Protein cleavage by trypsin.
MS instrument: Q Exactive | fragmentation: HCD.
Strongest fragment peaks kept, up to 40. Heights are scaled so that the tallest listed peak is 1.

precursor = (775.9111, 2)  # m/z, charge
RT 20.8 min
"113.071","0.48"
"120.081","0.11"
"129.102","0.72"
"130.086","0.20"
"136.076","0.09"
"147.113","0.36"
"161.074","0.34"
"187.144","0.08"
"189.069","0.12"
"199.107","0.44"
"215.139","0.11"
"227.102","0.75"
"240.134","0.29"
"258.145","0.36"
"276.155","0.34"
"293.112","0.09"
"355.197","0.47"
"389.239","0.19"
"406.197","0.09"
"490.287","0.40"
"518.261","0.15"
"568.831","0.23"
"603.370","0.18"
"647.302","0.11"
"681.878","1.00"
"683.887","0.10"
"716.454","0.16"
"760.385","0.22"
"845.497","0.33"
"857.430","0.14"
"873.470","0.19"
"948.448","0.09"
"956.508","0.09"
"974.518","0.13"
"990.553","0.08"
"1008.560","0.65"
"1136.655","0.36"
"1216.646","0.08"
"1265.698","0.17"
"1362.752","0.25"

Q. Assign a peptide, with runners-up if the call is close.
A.
#1 GMPEKYEIITLEK, probability 0.99

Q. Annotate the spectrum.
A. y1+ at 147.113; y2+ at 276.155; y3+ at 389.239; y4+ at 490.287; y5+ at 603.370; y6+ at 716.454; y7+ at 845.497; y8+ at 1008.560; y9+ at 1136.655; y9++ at 568.831; y10+ at 1265.698; y11+ at 1362.752; y11++ at 681.878; b2+ at 189.069; b8+ at 948.448; y1-H2O+ at 129.102; y1-NH3+ at 130.086; y2-H2O+ at 258.145; y8-H2O+ at 990.553; a2+ at 161.074; internal IT-CO at 187.144; internal PE-CO at 199.107; internal IT at 215.139; internal PE at 227.102; internal YE at 293.112; internal PEK at 355.197; internal YEI at 406.197; internal PEKY at 518.261; internal PEKYE at 647.302; internal PEKYEI at 760.385; immonium Y at 136.076